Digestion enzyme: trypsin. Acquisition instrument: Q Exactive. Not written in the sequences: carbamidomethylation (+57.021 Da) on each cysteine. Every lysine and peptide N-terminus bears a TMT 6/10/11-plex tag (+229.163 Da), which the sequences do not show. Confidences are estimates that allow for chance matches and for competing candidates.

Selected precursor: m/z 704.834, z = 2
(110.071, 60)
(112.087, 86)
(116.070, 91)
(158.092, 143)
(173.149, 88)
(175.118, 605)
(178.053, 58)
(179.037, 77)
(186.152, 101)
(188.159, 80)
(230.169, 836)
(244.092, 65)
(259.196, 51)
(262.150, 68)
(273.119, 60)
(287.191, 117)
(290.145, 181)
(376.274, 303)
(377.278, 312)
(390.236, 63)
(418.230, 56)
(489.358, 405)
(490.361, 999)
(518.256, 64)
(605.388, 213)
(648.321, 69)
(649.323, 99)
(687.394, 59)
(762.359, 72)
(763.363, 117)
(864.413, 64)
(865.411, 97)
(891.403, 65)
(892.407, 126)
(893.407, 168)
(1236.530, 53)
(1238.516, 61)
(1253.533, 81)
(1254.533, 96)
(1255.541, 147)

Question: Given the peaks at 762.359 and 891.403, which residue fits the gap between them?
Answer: The difference is 129.044, which corresponds to glutamate (E), residue mass 129.043.

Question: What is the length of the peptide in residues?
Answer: 10 residues in total.

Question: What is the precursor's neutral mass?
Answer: M = (m/z − 1.00728) × 2 = 1407.653 Da.

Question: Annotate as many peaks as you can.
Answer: 112.087 imm R-NH3, 158.092 y1-NH3, 175.118 y1, 230.169 cleaved tag, 259.196 a1, 273.119 y2-NH3, 287.191 b1, 290.145 y2, 390.236 a2, 418.230 b2, 518.256 y4, 648.321 b4, 762.359 b5, 891.403 b6

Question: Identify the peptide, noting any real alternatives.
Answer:
  GMTENEVEDR, very high, 99%

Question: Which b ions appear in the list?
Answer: b1, b2, b4, b5 and b6.